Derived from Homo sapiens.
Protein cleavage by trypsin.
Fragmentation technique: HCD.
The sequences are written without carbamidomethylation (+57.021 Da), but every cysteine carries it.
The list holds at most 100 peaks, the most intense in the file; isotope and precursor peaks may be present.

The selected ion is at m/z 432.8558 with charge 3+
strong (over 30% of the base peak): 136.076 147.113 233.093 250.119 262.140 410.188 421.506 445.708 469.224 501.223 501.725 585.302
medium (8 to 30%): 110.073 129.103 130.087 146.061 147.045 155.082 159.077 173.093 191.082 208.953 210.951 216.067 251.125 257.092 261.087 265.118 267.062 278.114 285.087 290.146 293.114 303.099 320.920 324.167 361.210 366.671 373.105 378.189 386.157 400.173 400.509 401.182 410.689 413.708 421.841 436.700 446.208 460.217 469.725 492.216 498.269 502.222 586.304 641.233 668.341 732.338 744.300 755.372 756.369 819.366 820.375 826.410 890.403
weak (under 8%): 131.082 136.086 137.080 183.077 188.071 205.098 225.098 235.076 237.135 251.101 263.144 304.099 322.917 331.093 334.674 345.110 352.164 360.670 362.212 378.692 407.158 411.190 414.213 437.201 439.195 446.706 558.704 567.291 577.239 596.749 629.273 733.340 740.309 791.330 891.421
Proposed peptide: NYEASM[+15.9949]SHVDK (99%)
Modified residues: oxidation on M6; Formula: C53H81N15O21S; Monoisotopic mass: 1295.5452 Da; Mass error: +0.3 ppm; Bond coverage: 9 of 10; Species: Homo sapiens; Residues whose order the peaks leave open: N1-Y2
Peaks accounted for:
  250.12 a2
  136.08 Imm-Y
  445.71 y8²⁺
  501.22 y9-H2O²⁺
  410.19 y7²⁺
  585.30 y5
  262.14 y2
  501.73 y9-H2O²⁺ isotope
  147.11 y1
  361.21 y3
  446.21 y8²⁺ isotope
  819.37 y7
  378.19 y7-CH4SO²⁺
  130.09 y1-NH3
  129.10 y1-H2O
  413.71 y8-CH4SO²⁺
  261.09 b2-NH3
  265.12 int YE-CO
  498.27 y4
  732.34 y6
  755.37 y7-CH4SO
  410.69 y7²⁺ isotope
  278.11 b2
  251.13 a2 isotope
  586.30 y5 isotope
  668.34 y6-CH4SO
  401.18 y7-H2O²⁺
  324.17 int SHV
  366.67 y6²⁺
  826.41 y8-CH4SO
  293.11 int YE
  110.07 Imm-H
  436.70 y8-H2O²⁺
  890.40 y8
  820.38 y7 isotope
  756.37 y7-CH4SO isotope
  159.08 int AS
  439.20 int SHVD
  446.71 y8²⁺ 2nd isotope
  567.29 y5-H2O
  437.20 y8-H2O²⁺ isotope
  414.21 y8-CH4SO²⁺ isotope
  225.10 int SH
  733.34 y6 isotope
  378.69 y7-CH4SO²⁺ isotope
  263.14 y2 isotope
  411.19 y7²⁺ 2nd isotope
  131.08 int AS-CO
  334.67 y6-CH4SO²⁺
  407.16 b3
  362.21 y3 isotope
  137.08 Imm-Y isotope
  237.14 int HV
  235.08 int SM[+15.9949]
  352.16 int HVD